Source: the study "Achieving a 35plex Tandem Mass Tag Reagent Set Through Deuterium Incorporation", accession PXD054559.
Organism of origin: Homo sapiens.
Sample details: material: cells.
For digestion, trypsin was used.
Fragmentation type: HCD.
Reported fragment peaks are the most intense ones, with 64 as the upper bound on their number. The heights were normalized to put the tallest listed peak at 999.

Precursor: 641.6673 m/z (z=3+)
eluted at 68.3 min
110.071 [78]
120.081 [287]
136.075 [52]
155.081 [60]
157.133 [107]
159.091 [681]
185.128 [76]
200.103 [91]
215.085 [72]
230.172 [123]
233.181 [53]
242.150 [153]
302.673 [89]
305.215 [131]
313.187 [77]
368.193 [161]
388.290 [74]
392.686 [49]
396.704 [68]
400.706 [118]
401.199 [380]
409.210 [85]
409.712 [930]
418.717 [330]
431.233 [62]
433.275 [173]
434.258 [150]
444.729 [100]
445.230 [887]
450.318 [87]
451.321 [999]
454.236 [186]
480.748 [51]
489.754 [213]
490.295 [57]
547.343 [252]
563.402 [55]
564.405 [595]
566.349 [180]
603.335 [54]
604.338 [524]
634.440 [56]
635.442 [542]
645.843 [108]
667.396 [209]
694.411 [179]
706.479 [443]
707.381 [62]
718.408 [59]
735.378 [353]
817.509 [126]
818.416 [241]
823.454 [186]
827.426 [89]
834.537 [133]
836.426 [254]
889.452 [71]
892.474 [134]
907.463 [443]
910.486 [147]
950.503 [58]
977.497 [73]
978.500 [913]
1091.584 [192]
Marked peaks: 451.321 -> y1, 566.349 -> y2, 667.396 -> y3, 827.426 -> y4, 434.258 -> b1, 547.343 -> b2, 694.411 -> b3, 823.454 -> b4, 910.486 -> b5, 892.474 -> b5-H2O, 120.081 -> imm F, 159.091 -> imm W, 305.215 -> whole tag
Best hit: [+304.2071]-ELFESWC[+57.0215]TDK[+304.2071]
Confidence: 99%
Elemental formula: C74[13C]14H133N15[15N]4O26S
Calculated monoisotopic mass: 1921.9741 Da
Mass error: +3.1 ppm
Backbone bonds with an ion: 9 of 9
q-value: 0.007
Organism: Homo sapiens